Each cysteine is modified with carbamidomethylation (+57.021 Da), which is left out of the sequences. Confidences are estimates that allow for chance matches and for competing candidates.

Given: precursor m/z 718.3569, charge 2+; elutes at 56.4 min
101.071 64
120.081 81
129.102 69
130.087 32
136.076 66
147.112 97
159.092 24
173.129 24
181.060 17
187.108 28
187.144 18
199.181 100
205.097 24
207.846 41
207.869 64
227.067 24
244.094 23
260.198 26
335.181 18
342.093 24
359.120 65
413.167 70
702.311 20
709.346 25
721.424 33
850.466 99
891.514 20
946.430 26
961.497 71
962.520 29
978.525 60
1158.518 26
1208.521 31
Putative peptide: QDDVQEAYNLIK (high, 99%)
Modified residues: none
Cleavages seen: 7 of 11
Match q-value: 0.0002
Source protein: Intraflagellar transport protein 56 (IFT56, A0AVF1)
Protein's organism: Homo sapiens
Residues whose order the peaks leave open: Q1-D2, A7-L10
Matched peaks:
101.071 64 a(1)
120.081 81 ?
129.102 69 y(1)-H2O
130.087 32 y(1)-NH3
136.076 66 Y immonium
147.112 97 y(1)
159.092 24 ?
173.129 24 ?
181.060 17 ?
187.108 28 ?
187.144 18 ?
199.181 100 ?
205.097 24 ?
207.846 41 ?
207.869 64 ?
227.067 24 b(2)-NH3
244.094 23 b(2)
260.198 26 y(2)
335.181 18 ?
342.093 24 b(3)-NH3
359.120 65 b(3)
413.167 70 ?
702.311 20 ?
709.346 25 prec-H2O(2+)
721.424 33 y(6)
850.466 99 y(7)
891.514 20 ?
946.430 26 ?
961.497 71 y(8)-NH3
962.520 29 ?
978.525 60 y(8)
1158.518 26 ?
1208.521 31 ?

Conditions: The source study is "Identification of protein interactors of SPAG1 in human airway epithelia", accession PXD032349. Sampled organism(s): Homo sapiens. Digestion: trypsin. The mass spectrometer used was Q Exactive HF, with HCD as the fragmentation method.